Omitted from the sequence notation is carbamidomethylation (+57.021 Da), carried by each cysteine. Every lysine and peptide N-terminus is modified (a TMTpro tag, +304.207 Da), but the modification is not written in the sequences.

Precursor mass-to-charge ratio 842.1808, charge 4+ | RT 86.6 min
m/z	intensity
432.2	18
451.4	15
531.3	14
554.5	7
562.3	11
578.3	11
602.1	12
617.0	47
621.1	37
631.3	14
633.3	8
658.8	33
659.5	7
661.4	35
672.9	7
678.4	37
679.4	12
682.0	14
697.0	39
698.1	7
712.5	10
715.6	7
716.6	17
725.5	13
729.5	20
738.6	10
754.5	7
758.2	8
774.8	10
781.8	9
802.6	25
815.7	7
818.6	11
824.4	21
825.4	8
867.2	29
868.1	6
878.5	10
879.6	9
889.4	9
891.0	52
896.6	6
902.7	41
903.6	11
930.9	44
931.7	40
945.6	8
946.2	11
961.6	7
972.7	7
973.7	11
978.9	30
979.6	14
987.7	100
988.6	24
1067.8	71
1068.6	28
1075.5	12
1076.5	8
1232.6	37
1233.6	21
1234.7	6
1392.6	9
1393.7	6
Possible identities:
- LSHLDYDITLQEAGLCPQETVFVQER [secure, 99%]
Monoisotopic mass: 3364.6934 Da
Matched intensity: 50%
Bonds covered: 13 of 25
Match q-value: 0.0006
From protein: UBX domain-containing protein 7 (UBXN7, O94888)
Residues: 463-488
Organism: Homo sapiens
Order taken from the database: L1-I8, P17-E19, T20-V21, Q24-R26
Peak annotations:
432.2	18	y(3)
451.4	15	unknown
531.3	14	y(4)
554.5	7	unknown
562.3	11	unknown
578.3	11	unknown
602.1	12	unknown
617.0	47	y(10)(2+)
621.1	37	unknown
631.3	14	b(8)(2+)
633.3	8	unknown
658.8	33	unknown
659.5	7	unknown
661.4	35	unknown
672.9	7	unknown
678.4	37	y(5)
679.4	12	y(5) isotope
682.0	14	b(9)(2+)
697.0	39	y(11)(2+)
698.1	7	unknown
712.5	10	unknown
715.6	7	unknown
716.6	17	unknown
725.5	13	unknown
729.5	20	unknown
738.6	10	b(10)(2+)
754.5	7	unknown
758.2	8	unknown
774.8	10	unknown
781.8	9	y(13)(2+)
802.6	25	b(11)(2+)
815.7	7	unknown
818.6	11	unknown
824.4	21	unknown
825.4	8	unknown
867.2	29	b(12)(2+)
868.1	6	unknown
878.5	10	y(7)
879.6	9	unknown
889.4	9	unknown
891.0	52	unknown
896.6	6	unknown
902.7	41	b(13)(2+)
903.6	11	unknown
930.9	44	b(14)(2+)
931.7	40	unknown
945.6	8	unknown
946.2	11	y(16)(2+)
961.6	7	unknown
972.7	7	unknown
973.7	11	unknown
978.9	30	unknown
979.6	14	unknown
987.7	100	b(15)(2+)
988.6	24	unknown
1067.8	71	b(16)(2+)
1068.6	28	unknown
1075.5	12	unknown
1076.5	8	unknown
1232.6	37	y(10)
1233.6	21	y(10) isotope
1234.7	6	unknown
1392.6	9	y(11)
1393.7	6	y(11) isotope

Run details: In terms of species, the sample is from Homo sapiens. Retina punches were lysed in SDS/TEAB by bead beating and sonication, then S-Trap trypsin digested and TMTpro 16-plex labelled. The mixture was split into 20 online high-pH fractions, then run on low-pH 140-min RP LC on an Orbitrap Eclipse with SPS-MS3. Conditions of this sample: material: retina (macular punch inferior to fovea); mixed in multiplex: post-mortem interval 12 h and 18 h, 7 donors; fraction: high pH fraction 23% acetonitrile. The proteins were cleaved with trypsin. Instrument: Orbitrap Eclipse (fragmentation by CID). MS2 resolution: low (0.5 m/z tolerance).